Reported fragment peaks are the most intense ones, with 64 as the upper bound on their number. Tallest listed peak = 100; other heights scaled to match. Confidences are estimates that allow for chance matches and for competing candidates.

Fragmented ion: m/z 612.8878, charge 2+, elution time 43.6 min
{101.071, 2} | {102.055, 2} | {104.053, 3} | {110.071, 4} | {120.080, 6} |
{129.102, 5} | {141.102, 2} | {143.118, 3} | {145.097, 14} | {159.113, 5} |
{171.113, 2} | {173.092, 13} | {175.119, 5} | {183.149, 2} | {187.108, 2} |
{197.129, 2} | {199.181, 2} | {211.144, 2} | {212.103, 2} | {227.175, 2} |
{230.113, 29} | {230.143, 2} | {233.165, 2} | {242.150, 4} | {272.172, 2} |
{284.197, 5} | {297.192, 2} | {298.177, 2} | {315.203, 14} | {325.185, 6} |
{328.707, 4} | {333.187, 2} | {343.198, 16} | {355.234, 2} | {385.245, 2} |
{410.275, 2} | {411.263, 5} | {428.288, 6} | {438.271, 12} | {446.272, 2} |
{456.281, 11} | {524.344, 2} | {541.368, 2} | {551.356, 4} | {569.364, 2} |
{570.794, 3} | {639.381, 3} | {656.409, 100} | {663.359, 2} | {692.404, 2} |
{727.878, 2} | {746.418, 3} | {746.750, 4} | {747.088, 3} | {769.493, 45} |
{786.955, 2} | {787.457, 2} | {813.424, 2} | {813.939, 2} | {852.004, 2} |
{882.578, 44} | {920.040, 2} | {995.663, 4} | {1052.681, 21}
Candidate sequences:
#1 TAGLLLPLLSAR - near certain
PTMs: none
Formula: C56H101N15O15
Precursor error: +0.7 ppm
Matched intensity: 83%
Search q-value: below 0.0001
Protein: Uncharacterized protein (Amuc_0940, B2UQN7)
Taxon: Akkermansia muciniphila
Neutral mass: 1223.761 Da
Fragment matches: internal-GL-28 = 143.118; a2 = 145.097; internal-GL = 171.113; b2 = 173.092; y1 = 175.119; internal-LP-28 = 183.149; internal-LL-28 = 199.181; internal-LP = 211.144; b3-18 = 212.103; internal-LL = 227.175; b3 = 230.113; internal-AGL = 242.150; internal-GLL = 284.197; a4 = 315.203; b4-18 = 325.185; y6^2 = 328.707; y3 = 333.187; b4 = 343.198; internal-AGLL = 355.234; y7^2 = 385.245; a5 = 428.288; b5-18 = 438.271; y4 = 446.272; b5 = 456.281; a6 = 541.368; b6-18 = 551.356; b6 = 569.364; y6-17 = 639.381; y6 = 656.409; y7 = 769.493; y8 = 882.578; y9 = 995.663; y10 = 1052.681

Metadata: The biological material was derived from Akkermansia muciniphila ATCC BAA-835. Sample details: strain: MucT (ATCC BAA-835); material: cells; medium: basal medium; treatment: vehicle control; time: 12 h. Cleavage enzyme: trypsin. The spectra come from Orbitrap Exploris 480, and fragmentation was by HCD.